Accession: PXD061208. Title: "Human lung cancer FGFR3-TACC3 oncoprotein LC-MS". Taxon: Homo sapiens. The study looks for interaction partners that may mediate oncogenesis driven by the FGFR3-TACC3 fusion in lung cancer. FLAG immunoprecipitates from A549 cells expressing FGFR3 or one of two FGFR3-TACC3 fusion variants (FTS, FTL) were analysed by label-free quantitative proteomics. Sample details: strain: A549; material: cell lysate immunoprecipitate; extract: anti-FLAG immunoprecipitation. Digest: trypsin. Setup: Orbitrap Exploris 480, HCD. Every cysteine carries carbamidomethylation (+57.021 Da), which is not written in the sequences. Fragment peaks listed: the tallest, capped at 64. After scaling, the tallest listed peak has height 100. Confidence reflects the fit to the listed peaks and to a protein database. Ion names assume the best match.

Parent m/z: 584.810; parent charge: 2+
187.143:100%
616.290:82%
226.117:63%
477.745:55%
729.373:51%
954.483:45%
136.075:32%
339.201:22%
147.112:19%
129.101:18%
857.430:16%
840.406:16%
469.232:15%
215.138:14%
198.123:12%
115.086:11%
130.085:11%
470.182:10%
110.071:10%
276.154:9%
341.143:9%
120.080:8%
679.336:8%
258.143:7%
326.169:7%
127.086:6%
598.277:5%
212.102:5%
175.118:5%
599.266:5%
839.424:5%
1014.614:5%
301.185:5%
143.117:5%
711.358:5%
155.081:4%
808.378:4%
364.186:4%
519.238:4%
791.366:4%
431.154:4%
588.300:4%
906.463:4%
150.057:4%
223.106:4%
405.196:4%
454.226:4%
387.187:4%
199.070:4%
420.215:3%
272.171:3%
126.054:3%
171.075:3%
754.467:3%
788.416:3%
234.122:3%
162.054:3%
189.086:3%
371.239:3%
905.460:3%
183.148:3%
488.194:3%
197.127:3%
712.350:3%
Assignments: y1-H2O at 129.10, y1-NH3 at 130.09, y1 at 147.11, a2 at 187.14, b2-H2O at 197.13, PQ-CO internal at 198.12, PN internal at 212.10, b2 at 215.14, PQ internal at 226.12, y2-H2O at 258.14, y2 at 276.15, LPQ internal at 339.20, PNE internal at 341.14, y3-H2O at 387.19, y3 at 405.20, y7-H2O++ at 420.22, LPNE internal at 454.23, y8-NH3++ at 469.23, PNEE internal at 470.18, y8++ at 477.75, y4 at 519.24, y5-H2O at 598.28, y5-NH3 at 599.27, y5 at 616.29, PQLPNE internal at 679.34, y6-H2O at 711.36, y6-NH3 at 712.35, y6 at 729.37, y7-H2O at 839.42, y7-NH3 at 840.41, y7 at 857.43, y8 at 954.48
Putative IDs: {"TLPQLPNEEK": "high"}
Calculated monoisotopic mass: 1167.6136 Da
Intensity explained: 79%
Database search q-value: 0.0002
Protein: Centrosomal protein of 170 kDa (CEP170, Q5SW79)
Taxon: Homo sapiens
Precursor neutral mass: 1167.605 Da